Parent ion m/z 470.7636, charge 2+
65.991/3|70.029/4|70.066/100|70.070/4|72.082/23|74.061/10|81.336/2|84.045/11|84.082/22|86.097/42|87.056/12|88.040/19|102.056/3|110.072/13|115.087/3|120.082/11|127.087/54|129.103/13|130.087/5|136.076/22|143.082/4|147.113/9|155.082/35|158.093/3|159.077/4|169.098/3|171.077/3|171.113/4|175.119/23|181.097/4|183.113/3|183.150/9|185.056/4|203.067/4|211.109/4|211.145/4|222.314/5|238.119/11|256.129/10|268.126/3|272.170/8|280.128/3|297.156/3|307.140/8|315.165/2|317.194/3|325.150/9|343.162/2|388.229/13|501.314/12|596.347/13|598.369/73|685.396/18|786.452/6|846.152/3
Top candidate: GPTSPIAAAR
Conf.: high, 99%
Modifications: none
Formula: C40H69N13O13
Theoretical neutral mass: 939.5138 Da
Mass error: -1.2 ppm
Backbone bonds with an ion: 7 of 9
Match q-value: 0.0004
Organism: Sordaria macrospora
Precursor neutral mass: 939.513 Da
Residues the ladder does not order: G1-P2
Explained peaks: 70.066 -> immonium P, 74.061 -> immonium T, 86.097 -> immonium L/I, 115.087 -> int(AA-CO), 127.087 -> a2, 143.082 -> int(AA), 155.082 -> b2, 158.093 -> y1-NH3, 175.119 -> y1, 183.150 -> int(PI-CO), 211.145 -> int(PI), 238.119 -> b3-H2O, 256.129 -> b3, 315.165 -> a4, 317.194 -> y3, 325.150 -> b4-H2O, 343.162 -> b4, 388.229 -> y4, 501.314 -> y5, 598.369 -> y6, 685.396 -> y7, 786.452 -> y8

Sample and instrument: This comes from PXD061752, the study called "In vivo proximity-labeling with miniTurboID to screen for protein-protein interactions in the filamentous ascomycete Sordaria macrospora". The sample is from Sordaria macrospora. The digestion used trypsin. What were the spectra measured on? Q Exactive HF. Fragments with a clear isotope pattern were recalculated as singly charged ions.